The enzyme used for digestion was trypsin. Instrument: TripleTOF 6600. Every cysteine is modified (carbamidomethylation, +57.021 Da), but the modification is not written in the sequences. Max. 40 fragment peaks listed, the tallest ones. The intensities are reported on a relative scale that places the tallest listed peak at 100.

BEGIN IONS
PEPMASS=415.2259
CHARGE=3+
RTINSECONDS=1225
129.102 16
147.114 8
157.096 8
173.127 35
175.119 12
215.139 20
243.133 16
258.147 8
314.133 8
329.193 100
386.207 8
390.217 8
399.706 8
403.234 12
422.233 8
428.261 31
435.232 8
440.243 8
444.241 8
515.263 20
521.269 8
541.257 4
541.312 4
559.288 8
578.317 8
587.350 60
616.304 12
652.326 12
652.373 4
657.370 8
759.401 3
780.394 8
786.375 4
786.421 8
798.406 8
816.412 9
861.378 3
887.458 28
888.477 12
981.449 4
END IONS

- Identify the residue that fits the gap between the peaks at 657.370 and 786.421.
  The gap amounts to 129.051; the matching residue is glutamate (E) at residue mass 129.043.

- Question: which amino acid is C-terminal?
  R = arginine.

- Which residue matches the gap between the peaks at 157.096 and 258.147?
  Gap: 101.051 | Match: threonine (T) | Residue mass: 101.048

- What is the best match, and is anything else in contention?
  GVTVTETQVPGR (prob. 99%)

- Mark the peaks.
  175.119 y1; 329.193 y3; 428.261 y4; 657.370 y6; 786.421 y7; 887.458 y8; 444.241 y8^2; 157.096 b2; 258.147 b3; 816.412 b8; 435.232 y8-H2O^2; 440.243 b5-H2O; 798.406 b8-H2O; 129.102 a2